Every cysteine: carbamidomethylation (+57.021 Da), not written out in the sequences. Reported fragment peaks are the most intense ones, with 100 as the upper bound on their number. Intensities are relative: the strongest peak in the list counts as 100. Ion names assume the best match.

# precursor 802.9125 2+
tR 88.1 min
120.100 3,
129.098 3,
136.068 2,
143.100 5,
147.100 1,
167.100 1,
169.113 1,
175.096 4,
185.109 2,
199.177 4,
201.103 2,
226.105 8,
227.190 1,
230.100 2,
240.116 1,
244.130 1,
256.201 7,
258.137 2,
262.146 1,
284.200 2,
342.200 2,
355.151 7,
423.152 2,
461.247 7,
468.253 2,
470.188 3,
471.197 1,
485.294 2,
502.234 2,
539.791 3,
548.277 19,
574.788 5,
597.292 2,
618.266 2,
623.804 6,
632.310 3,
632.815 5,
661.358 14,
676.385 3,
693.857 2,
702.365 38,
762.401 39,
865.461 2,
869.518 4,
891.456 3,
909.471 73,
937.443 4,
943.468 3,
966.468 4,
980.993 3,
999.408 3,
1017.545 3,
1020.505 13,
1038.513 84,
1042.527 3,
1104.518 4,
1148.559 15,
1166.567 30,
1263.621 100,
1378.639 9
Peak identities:
a(2) 199.177
b(3) 342.200
y(4) 461.247
int. DPQE 470.188
y(5) 548.277
y(10)-H2O++ 574.788
y(11)-NH3++ 623.804
y(11)++ 632.310
y(6) 661.358
y(7) 762.401
y(8)-H2O 891.456
y(8) 909.471
y(9)-H2O 1020.505
y(9) 1038.513
y(10)-H2O 1148.559
y(10) 1166.567
y(11) 1263.621
y(12) 1378.639
Assignment: LLDPQEFTLSGTQR - high, 99%
Modifications: none | Molecular formula: C70H113N19O24 | Precursor error: -6.3 ppm | Explained intensity: 73% | Bonds covered: 9 of 13 | Source protein: Tenascin (TNC, P24821) | Location: 1569-1582 | Order taken from the database: G11-R14

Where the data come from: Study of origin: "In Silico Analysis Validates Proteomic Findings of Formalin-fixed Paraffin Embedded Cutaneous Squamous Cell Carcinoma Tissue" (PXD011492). Species sampled: Homo sapiens. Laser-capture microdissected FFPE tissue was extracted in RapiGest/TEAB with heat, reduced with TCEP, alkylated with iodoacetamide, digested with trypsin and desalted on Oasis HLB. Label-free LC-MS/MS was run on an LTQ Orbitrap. Sample details: material: skin tissue, formalin-fixed paraffin-embedded, laser-capture microdissected; clinical group: cutaneous squamous cell carcinoma tumor. For digestion, trypsin was used. Recorded on LTQ Orbitrap.